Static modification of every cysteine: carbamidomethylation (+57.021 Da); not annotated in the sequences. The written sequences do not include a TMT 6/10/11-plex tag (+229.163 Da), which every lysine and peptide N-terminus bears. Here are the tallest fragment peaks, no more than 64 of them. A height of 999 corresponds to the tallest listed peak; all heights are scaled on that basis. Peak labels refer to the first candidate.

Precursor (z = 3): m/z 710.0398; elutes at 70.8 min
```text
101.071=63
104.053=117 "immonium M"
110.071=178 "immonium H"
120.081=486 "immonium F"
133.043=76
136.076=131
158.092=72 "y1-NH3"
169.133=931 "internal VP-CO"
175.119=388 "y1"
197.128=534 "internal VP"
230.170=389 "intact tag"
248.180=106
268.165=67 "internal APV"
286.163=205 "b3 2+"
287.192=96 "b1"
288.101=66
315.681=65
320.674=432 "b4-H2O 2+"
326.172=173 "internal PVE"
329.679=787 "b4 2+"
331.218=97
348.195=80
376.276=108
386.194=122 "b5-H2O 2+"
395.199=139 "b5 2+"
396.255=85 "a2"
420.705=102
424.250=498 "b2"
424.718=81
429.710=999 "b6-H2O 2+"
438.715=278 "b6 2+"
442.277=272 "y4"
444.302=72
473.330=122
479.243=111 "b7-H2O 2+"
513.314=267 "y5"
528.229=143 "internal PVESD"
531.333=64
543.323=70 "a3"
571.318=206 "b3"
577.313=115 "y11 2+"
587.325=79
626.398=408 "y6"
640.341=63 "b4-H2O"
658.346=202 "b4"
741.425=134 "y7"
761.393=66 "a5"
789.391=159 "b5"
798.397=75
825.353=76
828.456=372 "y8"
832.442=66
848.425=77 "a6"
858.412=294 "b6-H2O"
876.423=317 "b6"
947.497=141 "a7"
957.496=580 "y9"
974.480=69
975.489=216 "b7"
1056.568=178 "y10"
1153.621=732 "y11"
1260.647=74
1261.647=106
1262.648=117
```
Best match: GHFSMSVPVESDIAPVAR (near certain, 99%)
Modifications: only the fixed ones
Chemical formula: C91[13C]4H151N24[15N]O28S
Explained intensity: 86%
Bonds covered: 15 of 17
Order not shown by the fragments: P15-A17

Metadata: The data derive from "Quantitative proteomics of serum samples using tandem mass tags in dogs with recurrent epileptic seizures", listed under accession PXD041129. This sample is of Canis lupus origin. The sample: material: serum. The proteins underwent trypsin digestion. Data were collected on Q Exactive.